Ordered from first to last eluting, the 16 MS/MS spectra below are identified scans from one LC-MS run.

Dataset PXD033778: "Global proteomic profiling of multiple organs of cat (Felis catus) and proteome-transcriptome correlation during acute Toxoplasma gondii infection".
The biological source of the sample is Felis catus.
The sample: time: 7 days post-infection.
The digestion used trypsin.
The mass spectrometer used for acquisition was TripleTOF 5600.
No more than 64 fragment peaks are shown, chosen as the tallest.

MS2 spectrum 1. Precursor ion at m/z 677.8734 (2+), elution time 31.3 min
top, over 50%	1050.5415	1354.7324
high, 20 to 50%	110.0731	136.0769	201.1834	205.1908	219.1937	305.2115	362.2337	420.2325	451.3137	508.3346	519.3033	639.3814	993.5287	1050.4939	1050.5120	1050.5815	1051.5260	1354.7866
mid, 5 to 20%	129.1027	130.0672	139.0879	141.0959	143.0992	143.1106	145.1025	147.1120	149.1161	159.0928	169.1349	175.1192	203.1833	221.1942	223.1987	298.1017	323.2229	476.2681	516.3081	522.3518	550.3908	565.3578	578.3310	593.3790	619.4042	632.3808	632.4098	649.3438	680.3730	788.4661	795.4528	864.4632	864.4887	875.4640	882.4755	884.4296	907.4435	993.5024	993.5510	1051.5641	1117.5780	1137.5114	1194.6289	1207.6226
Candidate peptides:
1. (+304.21)-GPGYGIMSIR, 0.90
Assignments: 420.2325 -> y7 2+; 362.2337 -> b1; 136.0769 -> immonium Y; 305.2115 -> whole tag; 993.5287 -> y9; 175.1192 -> y1; 516.3081 -> b3

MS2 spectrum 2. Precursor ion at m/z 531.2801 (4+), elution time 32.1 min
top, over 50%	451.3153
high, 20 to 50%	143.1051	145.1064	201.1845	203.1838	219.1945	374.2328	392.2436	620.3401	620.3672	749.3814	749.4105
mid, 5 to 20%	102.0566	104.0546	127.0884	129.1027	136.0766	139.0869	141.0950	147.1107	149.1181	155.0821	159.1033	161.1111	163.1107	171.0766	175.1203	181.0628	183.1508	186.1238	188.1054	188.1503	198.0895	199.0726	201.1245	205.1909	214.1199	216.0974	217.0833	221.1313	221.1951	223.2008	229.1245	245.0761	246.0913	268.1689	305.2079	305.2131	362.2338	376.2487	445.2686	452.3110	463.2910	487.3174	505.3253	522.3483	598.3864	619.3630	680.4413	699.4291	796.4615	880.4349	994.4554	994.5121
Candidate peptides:
1. (+304.21)-SLDEMNVNTDTFK(+304.21), 0.99
Assignments: 451.3153 -> y1; 392.2436 -> b1; 749.4105 -> b4; 505.3253 -> b2; 598.3864 -> y2; 305.2131 -> whole tag; 880.4349 -> b5; 104.0546 -> immonium M; 487.3174 -> b2-H2O; 699.4291 -> y3; 796.4615 -> y4-H2O

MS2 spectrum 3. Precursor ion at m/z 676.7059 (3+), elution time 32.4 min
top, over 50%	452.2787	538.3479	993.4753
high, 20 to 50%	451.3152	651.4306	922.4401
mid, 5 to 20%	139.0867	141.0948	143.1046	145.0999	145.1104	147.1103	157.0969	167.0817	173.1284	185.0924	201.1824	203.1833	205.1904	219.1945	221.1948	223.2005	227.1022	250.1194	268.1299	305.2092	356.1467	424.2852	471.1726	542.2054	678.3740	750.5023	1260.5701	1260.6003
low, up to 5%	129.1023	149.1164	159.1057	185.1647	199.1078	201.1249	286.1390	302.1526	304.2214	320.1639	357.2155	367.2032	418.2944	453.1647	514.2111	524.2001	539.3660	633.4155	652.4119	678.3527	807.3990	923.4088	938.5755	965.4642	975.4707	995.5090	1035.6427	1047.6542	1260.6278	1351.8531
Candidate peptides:
1. (+304.21)-FPEEDAPSTVLSK(+304.21), 0.99
Assignments: 452.2787 -> b1; 993.4753 -> b6; 538.3479 -> y2; 922.4401 -> b5; 651.4306 -> y3; 451.3152 -> y1; 471.1726 -> int PEED; 424.2852 -> a1; 268.1299 -> int PST-H2O; 305.2092 -> whole tag; 167.0817 -> int PS-H2O; 542.2054 -> int PEEDA; 750.5023 -> y4; 227.1022 -> int PE; 678.3740 -> b3; 1260.6003 -> b9-H2O; 185.0924 -> int PS; 157.0969 -> int PS-CO; 199.1078 -> int PE-CO; 286.1390 -> int PST; 938.5755 -> y6; 975.4707 -> b6-H2O; 633.4155 -> y3-H2O

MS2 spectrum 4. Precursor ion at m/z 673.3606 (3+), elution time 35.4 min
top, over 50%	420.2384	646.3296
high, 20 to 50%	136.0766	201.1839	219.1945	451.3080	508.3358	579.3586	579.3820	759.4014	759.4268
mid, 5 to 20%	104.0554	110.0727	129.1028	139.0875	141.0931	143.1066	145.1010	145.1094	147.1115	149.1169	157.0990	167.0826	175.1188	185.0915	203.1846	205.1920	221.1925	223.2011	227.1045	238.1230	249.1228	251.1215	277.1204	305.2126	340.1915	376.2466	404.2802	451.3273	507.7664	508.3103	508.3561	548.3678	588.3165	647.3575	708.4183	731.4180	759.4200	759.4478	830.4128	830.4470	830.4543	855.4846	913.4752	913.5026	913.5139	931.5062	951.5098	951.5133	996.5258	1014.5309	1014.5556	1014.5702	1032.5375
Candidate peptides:
1. (+304.21)-DPELATTMFEAGK(+304.21), 0.99
Assignments: 420.2384 -> b1; 646.3296 -> b3; 508.3358 -> y2; 579.3820 -> y3; 855.4846 -> y5; 708.4183 -> y4; 305.2126 -> whole tag; 759.4200 -> b4; 1014.5309 -> b7-H2O; 104.0554 -> immonium M; 1032.5375 -> b7; 830.4543 -> b5; 913.5026 -> b6-H2O; 731.4180 -> a4; 931.5062 -> b6

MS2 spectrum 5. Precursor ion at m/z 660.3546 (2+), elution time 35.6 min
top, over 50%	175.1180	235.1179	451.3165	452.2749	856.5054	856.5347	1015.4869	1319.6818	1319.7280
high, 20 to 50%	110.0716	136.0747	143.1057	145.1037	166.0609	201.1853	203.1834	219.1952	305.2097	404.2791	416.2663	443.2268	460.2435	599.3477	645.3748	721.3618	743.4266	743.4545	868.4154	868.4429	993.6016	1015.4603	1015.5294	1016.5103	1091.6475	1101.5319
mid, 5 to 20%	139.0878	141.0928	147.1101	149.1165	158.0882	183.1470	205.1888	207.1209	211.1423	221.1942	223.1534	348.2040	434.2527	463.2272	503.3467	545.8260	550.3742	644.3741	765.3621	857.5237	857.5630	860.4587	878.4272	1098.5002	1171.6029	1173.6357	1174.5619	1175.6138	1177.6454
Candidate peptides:
1. (+304.21)-FFFNPSTR, 0.90
Assignments: 175.1180 -> y1; 452.2749 -> b1; 868.4429 -> y7; 443.2268 -> y4-NH3; 305.2097 -> whole tag; 599.3477 -> b2; 721.3618 -> y6; 460.2435 -> y4; 860.4587 -> b4

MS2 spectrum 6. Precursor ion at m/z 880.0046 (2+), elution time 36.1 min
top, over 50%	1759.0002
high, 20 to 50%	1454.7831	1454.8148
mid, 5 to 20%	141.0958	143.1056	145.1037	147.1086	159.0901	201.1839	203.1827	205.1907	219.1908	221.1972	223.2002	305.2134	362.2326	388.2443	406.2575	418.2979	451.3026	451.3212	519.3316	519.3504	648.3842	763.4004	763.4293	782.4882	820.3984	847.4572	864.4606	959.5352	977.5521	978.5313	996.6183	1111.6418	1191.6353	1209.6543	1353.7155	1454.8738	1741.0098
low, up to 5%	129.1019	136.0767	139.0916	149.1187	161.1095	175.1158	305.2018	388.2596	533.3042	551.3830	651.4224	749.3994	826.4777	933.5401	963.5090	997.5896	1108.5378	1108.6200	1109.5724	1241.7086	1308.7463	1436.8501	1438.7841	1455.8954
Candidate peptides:
1. (+304.21)-TIEDTLMTVK(+304.21), 0.99
Assignments: 451.3212 -> y1; 763.4004 -> b4; 406.2575 -> b1; 1191.6353 -> b8-H2O; 648.3842 -> b3; 864.4606 -> b5; 305.2134 -> whole tag; 996.6183 -> y6; 959.5352 -> b6-H2O; 519.3504 -> b2; 782.4882 -> y4; 977.5521 -> b6; 1111.6418 -> y7; 1209.6543 -> b8; 651.4224 -> y3

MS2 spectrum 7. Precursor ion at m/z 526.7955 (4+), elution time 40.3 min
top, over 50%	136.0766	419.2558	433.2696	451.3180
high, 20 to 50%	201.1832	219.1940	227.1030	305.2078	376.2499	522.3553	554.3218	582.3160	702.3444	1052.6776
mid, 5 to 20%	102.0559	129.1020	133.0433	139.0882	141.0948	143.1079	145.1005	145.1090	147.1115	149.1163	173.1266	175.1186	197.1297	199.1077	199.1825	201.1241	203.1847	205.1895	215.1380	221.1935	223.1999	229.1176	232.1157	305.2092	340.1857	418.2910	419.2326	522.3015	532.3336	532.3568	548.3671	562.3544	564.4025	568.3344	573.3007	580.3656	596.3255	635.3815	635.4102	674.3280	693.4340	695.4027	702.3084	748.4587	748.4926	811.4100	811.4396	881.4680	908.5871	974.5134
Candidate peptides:
1. (+304.21)-NYLEGLC(+57.02)VESLAK(+304.21), 0.99
Assignments: 451.3180 -> y1; 136.0766 -> immonium Y; 419.2558 -> b1; 582.3160 -> b2; 522.3553 -> y2; 554.3218 -> a2; 133.0433 -> immonium C(cam); 881.4680 -> b5; 695.4027 -> b3; 102.0559 -> immonium E

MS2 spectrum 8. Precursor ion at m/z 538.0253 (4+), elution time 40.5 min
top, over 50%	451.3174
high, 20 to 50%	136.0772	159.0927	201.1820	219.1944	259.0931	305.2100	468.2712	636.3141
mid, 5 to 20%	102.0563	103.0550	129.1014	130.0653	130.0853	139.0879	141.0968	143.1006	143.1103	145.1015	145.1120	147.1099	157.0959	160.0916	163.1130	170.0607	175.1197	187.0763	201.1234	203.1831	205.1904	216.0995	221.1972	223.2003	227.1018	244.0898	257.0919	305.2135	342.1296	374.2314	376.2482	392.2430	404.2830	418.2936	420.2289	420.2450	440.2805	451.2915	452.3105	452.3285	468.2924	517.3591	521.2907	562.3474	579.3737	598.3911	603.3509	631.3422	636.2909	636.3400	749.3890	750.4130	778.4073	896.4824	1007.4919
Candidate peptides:
1. (+304.21)-SEDLFNEMNWQK(+304.21), 0.99
Assignments: 451.3174 -> y1; 636.3141 -> b3; 159.0927 -> immonium W; 749.3890 -> b4; 562.3474 -> y2-NH3; 392.2430 -> b1; 579.3737 -> y2; 305.2135 -> whole tag; 896.4824 -> b5; 521.2907 -> b2; 102.0563 -> immonium E

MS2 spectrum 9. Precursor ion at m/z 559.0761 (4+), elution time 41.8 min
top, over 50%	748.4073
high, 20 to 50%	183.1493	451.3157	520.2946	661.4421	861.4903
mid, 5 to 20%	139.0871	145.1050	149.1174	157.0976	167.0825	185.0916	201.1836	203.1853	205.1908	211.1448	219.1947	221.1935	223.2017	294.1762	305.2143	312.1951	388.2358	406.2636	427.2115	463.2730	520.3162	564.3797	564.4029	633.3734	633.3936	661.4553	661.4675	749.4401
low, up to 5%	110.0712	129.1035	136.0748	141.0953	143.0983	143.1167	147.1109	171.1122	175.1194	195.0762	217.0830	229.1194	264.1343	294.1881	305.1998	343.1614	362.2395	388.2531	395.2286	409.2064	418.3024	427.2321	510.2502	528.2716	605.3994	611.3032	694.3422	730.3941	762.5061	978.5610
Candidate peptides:
1. (+304.21)-TGGLDLPSPLTDTPLK(+304.21), 0.99
Assignments: 748.4073 -> b5; 451.3157 -> y1; 183.1493 -> int LP-CO; 520.2946 -> b3; 861.4903 -> b6; 211.1448 -> int LP; 564.4029 -> y2; 406.2636 -> b1; 167.0825 -> int PS-H2O; 157.0976 -> int PS-CO; 463.2730 -> b2; 633.3936 -> b4; 661.4553 -> y3; 185.0916 -> int PS; 395.2286 -> int LPSP; 217.0830 -> int TD; 730.3941 -> b5-H2O; 762.5061 -> y4; 343.1614 -> int GGLD; 611.3032 -> int PSPLTD; 229.1194 -> int LD; 143.1167 -> int GL-CO; 978.5610 -> y6; 171.1122 -> int GL

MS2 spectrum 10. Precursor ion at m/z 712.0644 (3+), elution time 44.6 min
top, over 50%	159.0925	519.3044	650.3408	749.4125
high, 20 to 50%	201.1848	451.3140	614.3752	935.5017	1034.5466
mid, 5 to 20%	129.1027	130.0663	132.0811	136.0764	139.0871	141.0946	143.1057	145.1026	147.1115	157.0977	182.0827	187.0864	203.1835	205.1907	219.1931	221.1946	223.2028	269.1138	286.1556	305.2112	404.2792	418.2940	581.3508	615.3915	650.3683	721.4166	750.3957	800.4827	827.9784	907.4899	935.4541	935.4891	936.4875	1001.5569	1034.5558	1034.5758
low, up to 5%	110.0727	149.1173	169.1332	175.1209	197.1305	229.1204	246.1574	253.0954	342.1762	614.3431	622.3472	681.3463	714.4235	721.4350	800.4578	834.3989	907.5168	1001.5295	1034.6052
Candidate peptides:
1. (+304.21)-VDMVWVVGGSSVYK(+304.21), 0.99
Assignments: 749.4125 -> b4; 650.3408 -> b3; 519.3044 -> b2; 159.0925 -> immonium W; 614.3752 -> y2; 451.3140 -> y1; 935.5017 -> b5; 136.0764 -> immonium Y; 404.2792 -> b1; 305.2112 -> whole tag; 1001.5569 -> y7; 721.4166 -> a4; 800.4827 -> y4; 286.1556 -> int VW; 1034.5558 -> b6; 157.0977 -> int VG; 907.4899 -> a5; 129.1027 -> int VG-CO; 622.3472 -> a3

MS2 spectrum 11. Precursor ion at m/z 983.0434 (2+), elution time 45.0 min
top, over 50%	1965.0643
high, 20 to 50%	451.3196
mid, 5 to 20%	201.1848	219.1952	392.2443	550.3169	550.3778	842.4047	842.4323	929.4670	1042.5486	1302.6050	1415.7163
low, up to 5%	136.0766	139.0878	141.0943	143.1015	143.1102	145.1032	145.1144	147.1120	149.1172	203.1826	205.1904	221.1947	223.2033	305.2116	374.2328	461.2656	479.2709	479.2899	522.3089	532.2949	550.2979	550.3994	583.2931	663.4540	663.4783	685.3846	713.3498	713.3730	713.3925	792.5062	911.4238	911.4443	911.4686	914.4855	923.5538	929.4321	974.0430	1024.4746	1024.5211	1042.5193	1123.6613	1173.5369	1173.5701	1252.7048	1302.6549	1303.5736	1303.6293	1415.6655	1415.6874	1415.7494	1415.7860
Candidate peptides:
1. (+304.21)-SSAYESLMEIVK(+304.21), 0.99
Assignments: 451.3196 -> y1; 1302.6050 -> b9; 929.4670 -> b6; 392.2443 -> b1; 550.3169 -> b3; 550.3778 -> y2; 842.4323 -> b5; 1042.5486 -> b7; 1415.7163 -> b10; 1024.5211 -> b7-H2O; 305.2116 -> whole tag; 713.3730 -> b4; 1173.5701 -> b8; 532.2949 -> b3-H2O; 792.5062 -> y4; 923.5538 -> y5; 479.2709 -> b2; 663.4783 -> y3; 522.3089 -> a3; 1123.6613 -> y7; 685.3846 -> a4; 1415.7860 -> y9; 136.0766 -> immonium Y; 461.2656 -> b2-H2O; 911.4443 -> b6-H2O; 974.0430 -> p-H2O 2+; 1252.7048 -> y8

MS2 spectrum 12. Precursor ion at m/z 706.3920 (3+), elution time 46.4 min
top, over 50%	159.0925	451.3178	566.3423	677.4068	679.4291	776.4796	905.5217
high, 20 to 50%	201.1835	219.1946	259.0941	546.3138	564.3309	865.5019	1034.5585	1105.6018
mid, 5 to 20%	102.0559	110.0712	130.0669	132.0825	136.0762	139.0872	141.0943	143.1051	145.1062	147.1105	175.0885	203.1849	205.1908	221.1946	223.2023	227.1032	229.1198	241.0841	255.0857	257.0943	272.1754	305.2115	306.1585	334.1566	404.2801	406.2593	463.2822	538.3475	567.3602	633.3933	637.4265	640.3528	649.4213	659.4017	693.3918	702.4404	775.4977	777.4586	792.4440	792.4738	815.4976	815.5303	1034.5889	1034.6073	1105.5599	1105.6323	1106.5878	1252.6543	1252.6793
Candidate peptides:
1. (+304.21)-TGTLVEEAFWIDK(+304.21), 0.99
Assignments: 677.4068 -> b4; 159.0925 -> immonium W; 776.4796 -> b5; 905.5217 -> b6; 451.3178 -> y1; 566.3423 -> y2; 679.4291 -> y3; 1105.6018 -> b8; 1034.5585 -> b7; 564.3309 -> b3; 546.3138 -> b3-H2O; 259.0941 -> int EE; 865.5019 -> y4; 659.4017 -> b4-H2O; 1252.6793 -> b9; 305.2115 -> whole tag; 229.1198 -> int VE; 406.2593 -> b1; 334.1566 -> int FW; 102.0559 -> immonium E; 463.2822 -> b2; 649.4213 -> a4; 306.1585 -> int FW-CO

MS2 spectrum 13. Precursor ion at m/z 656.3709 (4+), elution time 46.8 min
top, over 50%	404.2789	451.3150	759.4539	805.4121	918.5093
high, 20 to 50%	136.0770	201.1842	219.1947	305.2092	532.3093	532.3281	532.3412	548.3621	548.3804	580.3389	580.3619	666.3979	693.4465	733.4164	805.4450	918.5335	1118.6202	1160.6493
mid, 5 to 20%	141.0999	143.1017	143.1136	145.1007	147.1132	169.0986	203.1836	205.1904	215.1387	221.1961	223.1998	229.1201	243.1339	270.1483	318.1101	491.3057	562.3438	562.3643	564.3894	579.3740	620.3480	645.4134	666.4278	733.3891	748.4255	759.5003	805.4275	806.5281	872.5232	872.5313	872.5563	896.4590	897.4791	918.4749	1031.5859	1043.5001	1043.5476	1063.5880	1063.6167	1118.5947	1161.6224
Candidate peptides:
1. (+304.21)-VQLNIMDLASGIPATQSQK(+304.21), 0.99
Assignments: 451.3150 -> y1; 759.4539 -> b4; 404.2789 -> b1; 532.3412 -> b2; 1118.6202 -> b7; 666.3979 -> y3; 305.2092 -> whole tag; 532.3093 -> y7 2+; 580.3389 -> y8-NH3 2+; 562.3438 -> y2-NH3; 645.4134 -> b3; 872.5563 -> b5; 1063.6167 -> y7; 579.3740 -> y2
Another precursor seems to contribute: (+304.21)-VSEQGLIEILEK(+304.21) (3+, m/z 656.06): 580.3619 -> y2; 693.4465 -> y3; 805.4275 -> b5; 806.5281 -> y4; 918.5093 -> b6

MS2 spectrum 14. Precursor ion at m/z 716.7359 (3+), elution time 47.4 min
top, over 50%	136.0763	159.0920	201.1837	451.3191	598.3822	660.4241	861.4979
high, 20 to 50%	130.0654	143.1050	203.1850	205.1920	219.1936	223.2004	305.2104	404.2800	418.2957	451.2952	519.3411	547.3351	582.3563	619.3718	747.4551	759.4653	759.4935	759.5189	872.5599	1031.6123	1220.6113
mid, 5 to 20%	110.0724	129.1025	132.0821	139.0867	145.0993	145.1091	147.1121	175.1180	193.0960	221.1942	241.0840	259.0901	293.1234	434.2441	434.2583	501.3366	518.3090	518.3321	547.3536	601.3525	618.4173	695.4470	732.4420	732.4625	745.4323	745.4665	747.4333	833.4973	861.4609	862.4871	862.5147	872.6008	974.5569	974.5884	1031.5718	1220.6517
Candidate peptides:
1. (+304.21)-LTVENIGYQMLMK(+304.21), 0.99
Assignments: 451.3191 -> y1; 136.0763 -> immonium Y; 861.4979 -> b5; 1031.6123 -> b7; 418.2957 -> b1; 305.2104 -> whole tag; 582.3563 -> y2; 519.3411 -> b2; 747.4551 -> b4; 974.5884 -> b6; 618.4173 -> b3; 501.3366 -> b2-H2O; 695.4470 -> y3

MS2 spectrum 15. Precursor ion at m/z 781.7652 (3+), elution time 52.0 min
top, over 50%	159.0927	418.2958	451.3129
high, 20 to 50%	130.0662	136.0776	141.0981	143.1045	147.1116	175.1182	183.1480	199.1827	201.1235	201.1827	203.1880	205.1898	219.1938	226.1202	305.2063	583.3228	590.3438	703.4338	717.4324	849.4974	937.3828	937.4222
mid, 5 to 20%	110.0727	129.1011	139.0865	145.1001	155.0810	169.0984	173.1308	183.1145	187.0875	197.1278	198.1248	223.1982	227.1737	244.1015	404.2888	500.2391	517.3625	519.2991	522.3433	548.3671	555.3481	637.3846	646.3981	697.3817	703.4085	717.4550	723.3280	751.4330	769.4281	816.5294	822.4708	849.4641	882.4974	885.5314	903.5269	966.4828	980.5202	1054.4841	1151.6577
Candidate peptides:
1. (+304.21)-LVEAWNQLGEVYWK(+304.21), 0.90
Assignments: 451.3129 -> y1; 159.0927 -> immonium W; 418.2958 -> b1; 136.0776 -> immonium Y; 717.4550 -> b4; 882.4974 -> y4-NH3; 646.3981 -> b3; 903.5269 -> b5; 517.3625 -> b2; 849.4641 -> y11 2+

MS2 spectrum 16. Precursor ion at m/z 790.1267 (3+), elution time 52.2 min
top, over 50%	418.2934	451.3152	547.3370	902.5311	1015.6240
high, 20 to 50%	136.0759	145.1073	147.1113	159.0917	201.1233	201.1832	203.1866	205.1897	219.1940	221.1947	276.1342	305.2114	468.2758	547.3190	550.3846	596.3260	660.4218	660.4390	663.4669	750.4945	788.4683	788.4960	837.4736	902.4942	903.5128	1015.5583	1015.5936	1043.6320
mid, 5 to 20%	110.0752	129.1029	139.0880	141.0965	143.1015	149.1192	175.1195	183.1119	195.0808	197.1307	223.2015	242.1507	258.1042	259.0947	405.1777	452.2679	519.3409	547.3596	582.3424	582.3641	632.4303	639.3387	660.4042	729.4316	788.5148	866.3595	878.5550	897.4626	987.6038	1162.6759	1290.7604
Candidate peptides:
1. (+304.21)-IEIQNIFQEAQSLVK(+304.21), 0.99
Assignments: 902.5311 -> b5; 451.3152 -> y1; 547.3370 -> b2; 418.2934 -> b1; 1015.6240 -> b6; 550.3846 -> y2; 750.4945 -> y4; 305.2114 -> whole tag; 788.4683 -> b4; 660.4218 -> b3; 663.4669 -> y3; 632.4303 -> a3; 1162.6759 -> b7; 987.6038 -> a6; 878.5550 -> y5; 405.1777 -> int FQE; 519.3409 -> a2